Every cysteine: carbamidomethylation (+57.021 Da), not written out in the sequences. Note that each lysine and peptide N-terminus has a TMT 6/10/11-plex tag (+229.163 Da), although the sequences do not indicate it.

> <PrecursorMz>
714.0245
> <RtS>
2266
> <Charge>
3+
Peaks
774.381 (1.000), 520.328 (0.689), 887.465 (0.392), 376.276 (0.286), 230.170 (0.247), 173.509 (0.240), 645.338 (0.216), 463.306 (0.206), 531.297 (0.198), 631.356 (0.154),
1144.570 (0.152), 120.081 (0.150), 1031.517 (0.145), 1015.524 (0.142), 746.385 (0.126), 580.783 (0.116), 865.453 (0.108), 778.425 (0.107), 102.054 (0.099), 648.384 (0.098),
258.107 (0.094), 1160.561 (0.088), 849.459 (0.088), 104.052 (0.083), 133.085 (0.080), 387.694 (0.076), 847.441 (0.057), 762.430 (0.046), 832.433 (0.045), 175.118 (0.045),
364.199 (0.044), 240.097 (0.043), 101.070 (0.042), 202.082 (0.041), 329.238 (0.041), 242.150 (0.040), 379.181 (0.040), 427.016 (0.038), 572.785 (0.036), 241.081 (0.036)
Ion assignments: 376.28 is y1, 463.31 is y2, 520.33 is y3, 648.38 is y4, 762.43 is y5, 849.46 is y6, 329.24 is b1, 531.30 is b3, 645.34 is b4, 774.38 is b5, 887.47 is b6, 1015.52 is b7, 1144.57 is b8, 631.36 is y4-NH3, 832.43 is y6-NH3, 746.39 is a5, 202.08 is int(SN), 240.10 is int(QE-H2O), 242.15 is int(LQ), 258.11 is int(QE), 101.07 is Imm-Q, 102.05 is Imm-E, 104.05 is Imm-M, 230.17 is intact tag
Assignment: VSDNELQEM(ox)SNQGSK (confidence 99%)
Cleavages seen: 13 of 14
Organism: Homo sapiens
Cleavage: one end was not made by the enzyme

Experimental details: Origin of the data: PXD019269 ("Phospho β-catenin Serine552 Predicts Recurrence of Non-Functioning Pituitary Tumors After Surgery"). Origin (species): Homo sapiens. Sample conditions: material: pituitary tumour tissue; clinical group: non-functioning pituitary tumour; extract: TiO2 phosphopeptide enrichment; tmt channels: non-invasive/non-recurrent (126), invasive (127, 129), recurrent (130); fraction: bRPLC fraction 11. Protease for the digest: trypsin. These are HCD spectra acquired on LTQ Orbitrap.